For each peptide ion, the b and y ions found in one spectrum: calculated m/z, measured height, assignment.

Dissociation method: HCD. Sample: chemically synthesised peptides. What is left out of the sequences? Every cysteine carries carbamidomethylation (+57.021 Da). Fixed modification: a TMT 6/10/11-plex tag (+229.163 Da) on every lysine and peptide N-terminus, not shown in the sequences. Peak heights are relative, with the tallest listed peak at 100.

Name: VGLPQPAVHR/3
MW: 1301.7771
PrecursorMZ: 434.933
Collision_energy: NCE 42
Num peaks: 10
175.119 30 y1
290.172 3 y5++
312.178 7 y2
329.239 15 b1
386.260 90 b2
411.246 10 y3
482.283 15 y4
499.344 100 b3
579.336 45 y5
724.456 2 b5

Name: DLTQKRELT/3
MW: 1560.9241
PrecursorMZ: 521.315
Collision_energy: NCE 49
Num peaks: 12
120.066 9 y1
233.150 1 y2
345.197 100 b1
458.281 38 b2
502.309 4 y6++
518.293 3 y4
522.826 11 b5++
552.832 1 y7++
559.329 20 b3
609.374 4 y8++
665.398 1 b7++
687.387 9 b4

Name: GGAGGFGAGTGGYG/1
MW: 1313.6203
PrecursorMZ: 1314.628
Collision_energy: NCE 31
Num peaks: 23
239.103 4 y2
287.192 19 b1
344.213 25 b2
353.146 3 y4
415.250 51 b3
454.193 3 y5
472.272 45 b4
511.215 6 y6
529.293 68 b5
582.252 4 y7
639.273 5 y8
676.362 94 b6
733.383 90 b7
786.342 5 y9
804.420 100 b8
861.442 59 b9
900.385 3 y11
962.489 50 b10
971.422 1 y12
1019.511 30 b11
1028.443 3 y13
1076.532 41 b12
1239.596 27 b13

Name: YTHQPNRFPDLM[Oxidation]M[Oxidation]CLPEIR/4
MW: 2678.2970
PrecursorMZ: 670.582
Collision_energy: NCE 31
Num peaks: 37
175.119 10 y1
257.653 11 y4++
288.203 31 y2
316.174 8 b3++
380.203 53 b4++
393.234 3 b1
394.210 1 y6++
417.246 4 y3
425.226 1 b8+++
467.728 5 y7++
494.281 9 b2
495.919 17 b10+++
514.298 100 y4
533.614 13 b11+++
541.246 5 y8++
563.801 4 b7++
582.626 35 b12+++
627.382 23 y5
631.340 38 b3
631.638 14 b13+++
640.976 2 y15+++
684.981 7 b14+++
743.375 46 b10++
759.399 11 b4
787.413 31 y6
799.917 34 b11++
855.412 2 y13++
873.435 27 b12++
912.434 2 y14++
934.448 17 y7
946.953 6 b13++
960.960 32 y15++
1024.989 2 y16++
1026.968 4 b14++
1081.484 1 y8
1083.510 3 b15++
1194.568 2 y9

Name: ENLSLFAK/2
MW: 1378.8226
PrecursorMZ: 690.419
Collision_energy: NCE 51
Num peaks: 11
359.213 85 b1
376.276 22 y1
447.313 19 y2
473.256 100 b2
586.340 39 b3
594.381 10 y3
673.372 43 b4
707.465 2 y4
786.456 5 b5
794.497 2 y5
933.524 2 b6

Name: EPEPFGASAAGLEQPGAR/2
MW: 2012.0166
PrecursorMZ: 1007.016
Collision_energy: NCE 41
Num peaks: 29
175.119 24 y1
246.156 2 y2
303.178 2 y3
359.213 100 b1
400.230 42 y4
456.266 17 b2
485.259 1 y10++
528.289 31 y5
585.308 35 b3
657.331 9 y6
682.361 2 b4
770.416 2 y7
827.437 10 y8
829.429 6 b5
886.451 7 b6
898.474 10 y9
957.488 4 b7
969.511 9 y10
1044.520 2 b8
1056.543 10 y11
1115.557 2 b9
1127.580 6 y12
1184.602 12 y13
1186.594 2 b10
1243.616 3 b11
1331.670 4 y14
1428.723 16 y15
1557.766 2 y16
1654.818 7 y17